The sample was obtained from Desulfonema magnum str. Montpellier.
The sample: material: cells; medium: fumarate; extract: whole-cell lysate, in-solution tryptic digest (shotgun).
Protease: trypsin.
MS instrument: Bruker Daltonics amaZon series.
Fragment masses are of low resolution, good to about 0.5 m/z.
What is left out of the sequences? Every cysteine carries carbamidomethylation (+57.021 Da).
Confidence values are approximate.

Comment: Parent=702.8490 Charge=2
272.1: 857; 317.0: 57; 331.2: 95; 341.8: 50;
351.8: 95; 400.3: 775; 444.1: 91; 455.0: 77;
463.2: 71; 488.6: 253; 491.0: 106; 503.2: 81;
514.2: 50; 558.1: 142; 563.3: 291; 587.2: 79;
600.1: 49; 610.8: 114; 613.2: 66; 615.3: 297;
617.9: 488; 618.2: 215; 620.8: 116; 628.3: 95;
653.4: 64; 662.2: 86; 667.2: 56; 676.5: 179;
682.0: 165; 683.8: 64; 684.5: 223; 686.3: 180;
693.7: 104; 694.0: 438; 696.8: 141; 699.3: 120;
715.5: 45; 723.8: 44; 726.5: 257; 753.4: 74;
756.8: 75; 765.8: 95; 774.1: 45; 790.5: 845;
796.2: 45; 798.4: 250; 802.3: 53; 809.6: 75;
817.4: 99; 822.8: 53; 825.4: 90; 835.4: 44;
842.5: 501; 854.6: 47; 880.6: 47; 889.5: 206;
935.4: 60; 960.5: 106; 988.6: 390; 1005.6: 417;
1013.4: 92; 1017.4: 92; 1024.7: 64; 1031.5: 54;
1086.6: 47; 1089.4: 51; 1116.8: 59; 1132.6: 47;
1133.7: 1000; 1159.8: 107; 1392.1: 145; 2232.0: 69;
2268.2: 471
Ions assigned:
272.1 → y2 +PR
400.3 → y3 +Q
563.3 → y4 +Y
676.5 → y5 +I
790.5 → y6 +N
889.5 → y7 +V
960.5 → y8 +A
1017.4 → y9 +G
617.9 → y11 2+ +CG
653.4 → y12 2+ +A
331.2 → b3 +VAC
615.3 → b7
842.5 → b9 +NI
1005.6 → b10 +Y
1133.7 → b11 +Q
825.4 → b9-NH3
988.6 → b10-NH3
694.0 → precursor-H2O 2+
Proposed sequence: VACGGAVNIYQPR (99%)
Modifications: only the fixed ones
Elemental formula: C60H97N19O18S
Precursor error: -10.3 ppm
Matched intensity: 56%
Cleavages seen: 11 of 12
Observed mass: 1403.683 Da
Peptide ends: one end was not made by the enzyme
Stretches of unproven order: P12-R13